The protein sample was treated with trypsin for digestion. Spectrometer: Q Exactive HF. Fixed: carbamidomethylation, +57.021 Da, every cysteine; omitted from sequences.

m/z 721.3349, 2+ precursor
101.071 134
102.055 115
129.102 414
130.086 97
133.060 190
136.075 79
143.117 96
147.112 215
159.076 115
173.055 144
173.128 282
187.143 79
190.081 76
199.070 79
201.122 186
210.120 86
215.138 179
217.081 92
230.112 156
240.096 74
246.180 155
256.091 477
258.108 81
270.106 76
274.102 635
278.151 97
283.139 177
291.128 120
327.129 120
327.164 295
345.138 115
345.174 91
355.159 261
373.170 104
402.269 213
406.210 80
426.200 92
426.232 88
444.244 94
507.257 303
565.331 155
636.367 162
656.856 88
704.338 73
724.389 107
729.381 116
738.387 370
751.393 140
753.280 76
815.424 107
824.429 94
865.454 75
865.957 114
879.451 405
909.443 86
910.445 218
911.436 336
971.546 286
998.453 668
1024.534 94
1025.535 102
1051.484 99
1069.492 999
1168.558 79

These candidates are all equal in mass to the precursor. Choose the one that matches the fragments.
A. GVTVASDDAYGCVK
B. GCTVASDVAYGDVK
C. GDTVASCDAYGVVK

Answer: C
b and y ions that find a matching peak: 3 for A, 3 for B and 12 for C.

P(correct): 0.99
Fragment assignments:
* 129.102 = y1-H2O
* 130.086 = y1-NH3
* 136.075 = Y immonium
* 147.112 = y1
* 159.076 = internal-AS
* 173.055 = b2
* 173.128 = internal-TV-CO
* 199.070 = internal-DT-H2O
* 201.122 = internal-TV
* 217.081 = internal-DT
* 246.180 = y2
* 256.091 = b3-H2O
* 274.102 = b3
* 345.174 = a4
* 355.159 = b4-H2O
* 373.170 = b4
* 402.269 = y4
* 426.200 = b5-H2O
* 565.331 = y5
* 636.367 = y6
* 751.393 = y7
* 998.453 = y9
* 1051.484 = y10-H2O
* 1069.492 = y10
* 1168.558 = y11